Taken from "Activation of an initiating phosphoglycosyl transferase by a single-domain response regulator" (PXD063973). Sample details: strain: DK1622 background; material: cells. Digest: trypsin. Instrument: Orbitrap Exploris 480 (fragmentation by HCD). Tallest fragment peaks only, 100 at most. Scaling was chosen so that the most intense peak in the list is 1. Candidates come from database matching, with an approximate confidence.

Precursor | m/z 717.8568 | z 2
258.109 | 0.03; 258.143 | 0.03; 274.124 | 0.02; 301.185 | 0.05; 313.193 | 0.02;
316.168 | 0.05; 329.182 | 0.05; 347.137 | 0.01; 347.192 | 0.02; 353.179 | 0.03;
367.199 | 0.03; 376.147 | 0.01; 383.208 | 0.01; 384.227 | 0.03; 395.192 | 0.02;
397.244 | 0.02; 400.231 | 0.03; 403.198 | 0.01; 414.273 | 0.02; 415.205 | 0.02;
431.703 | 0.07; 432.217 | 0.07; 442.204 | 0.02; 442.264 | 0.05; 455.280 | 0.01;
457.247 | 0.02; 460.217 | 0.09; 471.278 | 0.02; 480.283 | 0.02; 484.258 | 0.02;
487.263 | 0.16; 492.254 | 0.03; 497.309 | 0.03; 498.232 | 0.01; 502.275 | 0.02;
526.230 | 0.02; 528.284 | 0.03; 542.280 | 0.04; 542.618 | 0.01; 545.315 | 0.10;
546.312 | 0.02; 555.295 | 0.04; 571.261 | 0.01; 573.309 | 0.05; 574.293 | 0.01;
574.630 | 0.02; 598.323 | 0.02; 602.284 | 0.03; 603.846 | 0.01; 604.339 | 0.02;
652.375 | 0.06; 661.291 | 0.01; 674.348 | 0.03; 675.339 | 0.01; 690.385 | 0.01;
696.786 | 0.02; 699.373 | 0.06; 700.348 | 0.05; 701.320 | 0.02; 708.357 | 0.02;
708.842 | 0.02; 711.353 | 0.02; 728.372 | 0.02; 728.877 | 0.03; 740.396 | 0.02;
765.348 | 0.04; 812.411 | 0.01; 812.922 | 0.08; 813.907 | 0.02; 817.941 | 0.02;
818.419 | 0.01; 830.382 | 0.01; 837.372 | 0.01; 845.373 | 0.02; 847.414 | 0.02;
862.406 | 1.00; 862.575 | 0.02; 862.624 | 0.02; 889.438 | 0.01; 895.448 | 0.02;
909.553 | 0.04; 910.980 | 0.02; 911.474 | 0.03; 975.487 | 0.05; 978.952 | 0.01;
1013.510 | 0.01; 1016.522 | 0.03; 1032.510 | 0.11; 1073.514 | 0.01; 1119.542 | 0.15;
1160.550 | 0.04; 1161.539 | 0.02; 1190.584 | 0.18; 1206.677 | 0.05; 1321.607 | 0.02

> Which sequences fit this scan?
LMASGLPYDSPAGR
Estimated confidence: very high

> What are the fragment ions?
int SGL (258.143), b3 (316.168), int ASGL (329.182), int MASG (347.137), int PYD (376.147), y4-NH3 (383.208), y4 (400.231), b4 (403.198), y8++ (431.703), b5-H2O (442.204), b5 (460.217), y5 (487.263), b6-H2O (555.295), b6 (573.309), y6 (602.284), precursor-H2O++ (708.842), y7 (765.348), y8-NH3 (845.373), y8 (862.406), y9 (975.487), y10 (1032.510), y11 (1119.542), y12 (1190.584), y13 (1321.607)

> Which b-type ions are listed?
b3, b4, b5 and b6.

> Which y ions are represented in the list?
y4, y5, y6, y7, y8, y9, y10, y11, y12 and y13.

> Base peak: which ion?
m/z 862.406, ion y8, the last 8 residues (PYDSPAGR), charge 1+.

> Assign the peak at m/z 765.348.
m/z 765.348 represents y7, namely the last 7 residues (YDSPAGR), charge 1+.